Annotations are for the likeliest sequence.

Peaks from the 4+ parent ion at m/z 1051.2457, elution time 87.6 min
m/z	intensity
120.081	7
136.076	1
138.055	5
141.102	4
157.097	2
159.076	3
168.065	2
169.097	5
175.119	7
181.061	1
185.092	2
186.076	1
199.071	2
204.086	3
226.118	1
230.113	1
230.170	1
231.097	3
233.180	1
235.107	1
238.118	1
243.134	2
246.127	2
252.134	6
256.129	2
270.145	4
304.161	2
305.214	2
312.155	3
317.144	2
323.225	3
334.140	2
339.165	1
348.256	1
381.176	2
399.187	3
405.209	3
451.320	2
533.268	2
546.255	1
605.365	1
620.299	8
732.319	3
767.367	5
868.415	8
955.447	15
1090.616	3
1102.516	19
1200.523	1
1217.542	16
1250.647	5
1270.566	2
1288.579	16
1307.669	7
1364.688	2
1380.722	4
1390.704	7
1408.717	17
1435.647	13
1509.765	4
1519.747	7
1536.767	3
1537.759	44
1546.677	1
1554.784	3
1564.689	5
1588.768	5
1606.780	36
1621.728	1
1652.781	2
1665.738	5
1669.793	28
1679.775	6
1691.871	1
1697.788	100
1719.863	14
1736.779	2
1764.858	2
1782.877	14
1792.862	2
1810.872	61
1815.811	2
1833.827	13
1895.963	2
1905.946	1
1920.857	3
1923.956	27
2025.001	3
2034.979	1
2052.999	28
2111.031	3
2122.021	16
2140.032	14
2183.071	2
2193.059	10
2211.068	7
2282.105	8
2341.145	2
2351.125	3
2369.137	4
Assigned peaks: y1 +R 175.119, y2 +E 304.161, y3 +T 405.209, y4 +Q 533.268, y5 +S 620.299, y6 +F 767.367, y7 +T 868.415, y8 +S 955.447, y9 +F 1102.516, y10 +D 1217.542, y11 +A 1288.579, y12 +F 1435.647, y13 +E 1564.689, y14 +T 1665.738, y15 +A 1736.779, y16 +P 1833.827, y17 +S 1920.857, b3 +[TMTpro]-GSR 605.365, b8 1090.616, b9 +C[Carbamidomethyl] 1250.647, b10 +G 1307.669, b11 +T 1408.717, b12 +E 1537.759, b13 +C[Carbamidomethyl] 1697.788, b14 +I 1810.872, b15 +L 1923.956, b16 +E 2052.999, b17 +S 2140.032, b18 +A 2211.068, b19 +A 2282.105, b20 +S 2369.137, y10-NH3 1200.523, y11-H2O 1270.566, y13-H2O 1546.677, y16-H2O 1815.811, b11-H2O 1390.704, b12-H2O 1519.747, b13-H2O 1679.775, b14-H2O 1792.862, b15-H2O 1905.946, b16-H2O 2034.979, b17-H2O 2122.021, b18-H2O 2193.059, b20-H2O 2351.125, a11 1380.722, a12 1509.765, a13 1669.793, a14 1782.877, a15 1895.963, a16 2025.001, a18 2183.071, a20 2341.145, int(PA-CO) 141.102, int(SP-CO) 157.097, int(GT) 159.076, int(PA) 169.097, int(SP) 185.092, int(QT) 230.113, int(TE) 231.097, int(FS) 235.107, int(ASP-H2O) 238.118, int(LE) 243.134, int(PAT-H2O) 252.134, int(ASP) 256.129, int(PAT) 270.145, int(SQT) 317.144, int(FAD) 334.140, int(PATE) 399.187, int(PATEF) 546.255, immonium F 120.081, whole tag 305.214
Proposed sequence: [TMTpro]-GSRPLSTSC[Carbamidomethyl]GTEC[Carbamidomethyl]ILESAASPATEFADFSTFSQTER
ID confidence: 99%
Elemental formula: C171[13C]7H278N46[15N]2O65S2
Calculated mass: 4200.9541 Da
Matched intensity: 85%
Bond coverage: 29 of 35

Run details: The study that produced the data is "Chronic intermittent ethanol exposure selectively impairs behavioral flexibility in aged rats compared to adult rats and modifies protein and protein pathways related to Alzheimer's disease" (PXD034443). The biological source of the sample is Rattus norvegicus. Recorded for this sample: material: hippocampus; time: aged (70 weeks old at start); tmt mix: ethanol gavage and water gavage rats; fraction: 19. Proteolysis: trypsin. Data acquired on Q Exactive HF.